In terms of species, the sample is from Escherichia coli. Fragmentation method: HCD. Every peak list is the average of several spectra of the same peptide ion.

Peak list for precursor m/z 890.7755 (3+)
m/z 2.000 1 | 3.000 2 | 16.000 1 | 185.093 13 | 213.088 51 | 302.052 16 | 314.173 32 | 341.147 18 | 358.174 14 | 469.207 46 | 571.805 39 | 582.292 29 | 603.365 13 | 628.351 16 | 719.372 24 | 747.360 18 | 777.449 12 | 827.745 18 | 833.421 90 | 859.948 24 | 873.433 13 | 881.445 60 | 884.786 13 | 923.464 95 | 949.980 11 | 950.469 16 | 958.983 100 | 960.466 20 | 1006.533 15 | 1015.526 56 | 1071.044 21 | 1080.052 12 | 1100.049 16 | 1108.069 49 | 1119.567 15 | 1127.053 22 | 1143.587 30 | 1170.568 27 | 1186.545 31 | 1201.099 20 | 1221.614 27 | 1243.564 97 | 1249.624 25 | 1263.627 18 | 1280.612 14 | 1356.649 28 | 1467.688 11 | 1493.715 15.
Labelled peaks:
  1186.545 y11
  1243.564 y12
  1356.649 y13
  1493.715 y14
  747.360 y14++
  923.464 y18++
  958.983 y19++
  1015.526 y20++
  1108.069 y22++
  1143.587 y23++
  1201.099 y24++
  1249.624 y25++
  833.421 y25+++
  949.980 b20++
  950.469 y19-NH3++
  1071.044 y21-NH3++
  884.786 p-H2O+++
  185.093 PD-CO internal
  213.088 PD internal
  341.147 PDAG internal
  469.207 PDAGQ internal
  582.292 PDAGQI internal
  603.365 PALAHI internal
Sequences that fit:
1. TAPDAGQIAPALAHIGPESTESNHSAK, 0.99
Chemical formula: C113H180N34O41
Calculated mass: 2669.3045 Da
Intensity explained: 65%